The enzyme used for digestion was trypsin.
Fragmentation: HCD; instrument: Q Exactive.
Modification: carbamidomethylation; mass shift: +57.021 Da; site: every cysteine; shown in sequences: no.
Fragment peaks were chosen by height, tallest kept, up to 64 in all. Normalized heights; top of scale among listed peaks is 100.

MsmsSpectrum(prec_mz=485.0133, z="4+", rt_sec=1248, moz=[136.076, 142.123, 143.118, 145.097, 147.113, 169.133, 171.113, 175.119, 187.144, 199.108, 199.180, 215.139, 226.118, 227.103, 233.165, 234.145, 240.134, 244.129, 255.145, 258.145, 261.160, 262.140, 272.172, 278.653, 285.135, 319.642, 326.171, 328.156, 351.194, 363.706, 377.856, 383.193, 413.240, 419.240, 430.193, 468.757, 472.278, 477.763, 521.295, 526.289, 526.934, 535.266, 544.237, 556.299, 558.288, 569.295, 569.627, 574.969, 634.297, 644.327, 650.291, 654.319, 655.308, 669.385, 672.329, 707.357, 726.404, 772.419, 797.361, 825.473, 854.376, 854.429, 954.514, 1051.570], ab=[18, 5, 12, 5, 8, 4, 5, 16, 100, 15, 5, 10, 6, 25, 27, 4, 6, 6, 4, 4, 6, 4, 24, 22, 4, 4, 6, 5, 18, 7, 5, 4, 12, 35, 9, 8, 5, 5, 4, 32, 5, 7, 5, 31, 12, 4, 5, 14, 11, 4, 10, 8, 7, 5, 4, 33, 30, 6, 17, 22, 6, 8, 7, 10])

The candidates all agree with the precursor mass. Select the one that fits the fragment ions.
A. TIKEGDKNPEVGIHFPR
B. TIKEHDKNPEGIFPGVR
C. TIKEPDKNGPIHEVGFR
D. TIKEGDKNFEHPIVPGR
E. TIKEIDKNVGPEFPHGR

A. The matched b and y ions number 21 for A, 4 for B, 6 for C, 11 for D and 6 for E.

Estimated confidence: very strong, 99%
Explained peaks: 143.118 = internal GI-CO | 171.113 = internal GI | 175.119 = y1+ | 187.144 = a2+ | 199.108 = internal PE-CO | 215.139 = b2+ | 227.103 = internal PE | 244.129 = internal DK | 255.145 = y2-NH3+ | 258.145 = b7+++ | 272.172 = y2+ | 278.653 = y4++ | 285.135 = internal HF | 326.171 = internal PEV | 351.194 = y9+++ | 363.706 = y6++ | 383.193 = internal PEVG | 413.240 = y7++ | 419.240 = y3+ | 430.193 = internal KEGD | 468.757 = y8-H2O++ | 472.278 = b4+ | 477.763 = y8++ | 526.289 = y9++ | 556.299 = y4+ | 574.969 = y15+++ | 644.327 = b6+ | 669.385 = y5+ | 726.404 = y6+ | 772.419 = b7+ | 825.473 = y7+ | 954.514 = y8+ | 1051.570 = y9+